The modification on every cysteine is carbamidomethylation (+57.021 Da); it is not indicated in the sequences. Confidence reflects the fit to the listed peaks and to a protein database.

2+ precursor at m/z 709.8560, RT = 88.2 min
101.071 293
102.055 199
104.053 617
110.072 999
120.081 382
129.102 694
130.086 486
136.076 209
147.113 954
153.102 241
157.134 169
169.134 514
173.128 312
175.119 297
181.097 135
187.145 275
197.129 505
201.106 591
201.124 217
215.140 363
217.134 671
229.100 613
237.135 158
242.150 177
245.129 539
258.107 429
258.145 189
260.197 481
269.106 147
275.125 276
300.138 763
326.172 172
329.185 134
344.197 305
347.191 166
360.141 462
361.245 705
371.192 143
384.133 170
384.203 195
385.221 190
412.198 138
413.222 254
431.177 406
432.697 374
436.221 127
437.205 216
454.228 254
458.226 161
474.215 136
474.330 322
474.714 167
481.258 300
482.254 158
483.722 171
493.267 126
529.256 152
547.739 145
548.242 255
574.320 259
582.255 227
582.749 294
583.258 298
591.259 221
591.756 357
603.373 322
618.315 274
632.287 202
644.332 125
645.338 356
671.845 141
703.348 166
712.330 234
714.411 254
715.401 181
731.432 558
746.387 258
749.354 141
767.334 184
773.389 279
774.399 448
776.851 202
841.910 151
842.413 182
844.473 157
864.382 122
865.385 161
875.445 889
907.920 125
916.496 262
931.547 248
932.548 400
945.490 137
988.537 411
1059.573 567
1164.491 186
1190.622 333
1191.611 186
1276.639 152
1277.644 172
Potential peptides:
1. MPMAITAENLAEK - 99%
Mods: none
Monoisotopic mass: 1417.6945 Da
Explained intensity: 32%
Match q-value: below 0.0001
Observed mass: 1417.697 Da
Order not shown by the fragments: A7-E8, N9-L10, A11-E12
What each peak is:
m/z 102.055: imm. E
m/z 104.053: imm. M
m/z 129.102: y1-H2O
m/z 130.086: y1-NH3
m/z 147.113: y1
m/z 201.106: a2
m/z 229.100: b2
m/z 258.145: y2-H2O
m/z 300.138: int PMA
m/z 329.185: y3-H2O
m/z 347.191: y3
m/z 360.141: b3
m/z 413.222: int PMAI
m/z 431.177: b4
m/z 574.320: y5
m/z 644.332: y12++
m/z 774.399: y7
m/z 875.445: y8
m/z 988.537: y9
m/z 1059.573: y10
m/z 1190.622: y11

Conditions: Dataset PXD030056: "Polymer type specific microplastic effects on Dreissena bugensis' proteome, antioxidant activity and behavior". Sampled organism(s): Dreissena rostriformis bugensis. Experimental condition: material: digestive gland. Proteolysis: trypsin. Tandem mass spectra were obtained on Q Exactive HF-X.